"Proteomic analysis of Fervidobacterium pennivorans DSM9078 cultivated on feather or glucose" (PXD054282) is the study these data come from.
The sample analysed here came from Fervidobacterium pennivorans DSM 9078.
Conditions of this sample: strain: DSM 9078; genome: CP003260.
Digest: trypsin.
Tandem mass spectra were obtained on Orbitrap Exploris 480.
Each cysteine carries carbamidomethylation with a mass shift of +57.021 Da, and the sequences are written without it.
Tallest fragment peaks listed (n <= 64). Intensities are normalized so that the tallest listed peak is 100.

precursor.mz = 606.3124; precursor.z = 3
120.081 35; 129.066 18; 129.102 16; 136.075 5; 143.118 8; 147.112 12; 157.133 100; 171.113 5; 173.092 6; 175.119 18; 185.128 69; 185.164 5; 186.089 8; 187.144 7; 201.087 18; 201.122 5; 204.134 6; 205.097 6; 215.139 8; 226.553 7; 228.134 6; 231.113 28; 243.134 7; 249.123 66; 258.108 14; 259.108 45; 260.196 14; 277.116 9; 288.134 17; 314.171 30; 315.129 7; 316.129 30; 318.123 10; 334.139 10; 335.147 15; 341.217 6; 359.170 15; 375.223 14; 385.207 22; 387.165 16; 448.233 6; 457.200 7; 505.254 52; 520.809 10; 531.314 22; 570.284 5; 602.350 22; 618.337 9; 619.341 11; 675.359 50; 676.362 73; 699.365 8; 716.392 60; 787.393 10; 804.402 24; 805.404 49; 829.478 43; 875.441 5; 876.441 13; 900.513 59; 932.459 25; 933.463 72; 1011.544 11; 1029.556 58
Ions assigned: none
Assignment: unassigned
Measured neutral mass: 1815.915 Da